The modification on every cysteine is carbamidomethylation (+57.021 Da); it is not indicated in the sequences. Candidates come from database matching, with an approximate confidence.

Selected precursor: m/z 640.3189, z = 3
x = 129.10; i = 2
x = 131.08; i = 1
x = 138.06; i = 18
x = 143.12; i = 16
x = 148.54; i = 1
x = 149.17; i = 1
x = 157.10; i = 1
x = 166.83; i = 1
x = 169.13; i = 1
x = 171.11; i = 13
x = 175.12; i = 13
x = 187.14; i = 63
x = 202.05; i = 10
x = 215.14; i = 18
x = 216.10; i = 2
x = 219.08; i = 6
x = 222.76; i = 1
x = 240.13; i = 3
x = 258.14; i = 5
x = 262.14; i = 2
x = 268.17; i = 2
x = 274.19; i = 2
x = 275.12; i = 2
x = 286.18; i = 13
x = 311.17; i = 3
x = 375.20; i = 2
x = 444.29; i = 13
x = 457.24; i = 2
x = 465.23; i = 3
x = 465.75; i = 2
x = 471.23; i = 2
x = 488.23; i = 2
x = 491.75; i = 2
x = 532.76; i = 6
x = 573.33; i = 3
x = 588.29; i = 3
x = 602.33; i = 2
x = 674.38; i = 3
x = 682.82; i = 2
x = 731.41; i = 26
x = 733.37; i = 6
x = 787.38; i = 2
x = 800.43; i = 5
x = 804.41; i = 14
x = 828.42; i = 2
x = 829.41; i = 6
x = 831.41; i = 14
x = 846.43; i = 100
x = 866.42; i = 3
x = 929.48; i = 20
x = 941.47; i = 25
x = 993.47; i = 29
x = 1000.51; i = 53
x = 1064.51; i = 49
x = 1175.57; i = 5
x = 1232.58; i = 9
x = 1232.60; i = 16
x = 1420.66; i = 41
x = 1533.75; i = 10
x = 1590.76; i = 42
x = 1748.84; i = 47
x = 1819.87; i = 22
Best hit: VASAGLGMGPHHAMQVAER (99%)
Monoisotopic mass: 1917.9302 Da; Matched intensity: 39%; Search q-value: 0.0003; Source protein: DNA topoisomerase (LOC113499814, A0A7E5W654); Organism: Trichoplusia ni; Measured neutral mass: 1917.935 Da; Residues the ladder does not order: G7-M8, P10-H11, Q15-V16, A17-E18
Annotation:
x = 129.10; i = 2; id = n/a
x = 131.08; i = 1; id = n/a
x = 138.06; i = 18; id = n/a
x = 143.12; i = 16; id = a2
x = 148.54; i = 1; id = n/a
x = 149.17; i = 1; id = n/a
x = 157.10; i = 1; id = n/a
x = 166.83; i = 1; id = n/a
x = 169.13; i = 1; id = n/a
x = 171.11; i = 13; id = b2
x = 175.12; i = 13; id = y1
x = 187.14; i = 63; id = n/a
x = 202.05; i = 10; id = n/a
x = 215.14; i = 18; id = n/a
x = 216.10; i = 2; id = int(SAG)
x = 219.08; i = 6; id = n/a
x = 222.76; i = 1; id = n/a
x = 240.13; i = 3; id = b3-H2O
x = 258.14; i = 5; id = b3
x = 262.14; i = 2; id = n/a
x = 268.17; i = 2; id = n/a
x = 274.19; i = 2; id = n/a
x = 275.12; i = 2; id = n/a
x = 286.18; i = 13; id = n/a
x = 311.17; i = 3; id = b4-H2O
x = 375.20; i = 2; id = y3
x = 444.29; i = 13; id = n/a
x = 457.24; i = 2; id = y4-NH3
x = 465.23; i = 3; id = n/a
x = 465.75; i = 2; id = n/a
x = 471.23; i = 2; id = y8++
x = 488.23; i = 2; id = n/a
x = 491.75; i = 2; id = n/a
x = 532.76; i = 6; id = n/a
x = 573.33; i = 3; id = n/a
x = 588.29; i = 3; id = y10++
x = 602.33; i = 2; id = y5
x = 674.38; i = 3; id = n/a
x = 682.82; i = 2; id = n/a
x = 731.41; i = 26; id = n/a
x = 733.37; i = 6; id = y6
x = 787.38; i = 2; id = y7-NH3
x = 800.43; i = 5; id = n/a
x = 804.41; i = 14; id = y7
x = 828.42; i = 2; id = n/a
x = 829.41; i = 6; id = n/a
x = 831.41; i = 14; id = y16++
x = 846.43; i = 100; id = n/a
x = 866.42; i = 3; id = n/a
x = 929.48; i = 20; id = n/a
x = 941.47; i = 25; id = y8
x = 993.47; i = 29; id = n/a
x = 1000.51; i = 53; id = n/a
x = 1064.51; i = 49; id = n/a
x = 1175.57; i = 5; id = y10
x = 1232.58; i = 9; id = n/a
x = 1232.60; i = 16; id = y11
x = 1420.66; i = 41; id = y13
x = 1533.75; i = 10; id = y14
x = 1590.76; i = 42; id = y15
x = 1748.84; i = 47; id = y17
x = 1819.87; i = 22; id = y18

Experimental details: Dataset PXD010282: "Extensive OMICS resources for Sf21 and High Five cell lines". The study covers Spodoptera frugiperda and Trichoplusia ni. The sample: strain: High Five; material: cells; extract: tryptic peptides, high pH reversed-phase prefractionated; method: MaxQuant Andromeda peak list, HCD FTMS. The protein sample was treated with trypsin for digestion. Multiply charged fragments may be listed at their singly charged m/z, since the data were charge-deconvoluted.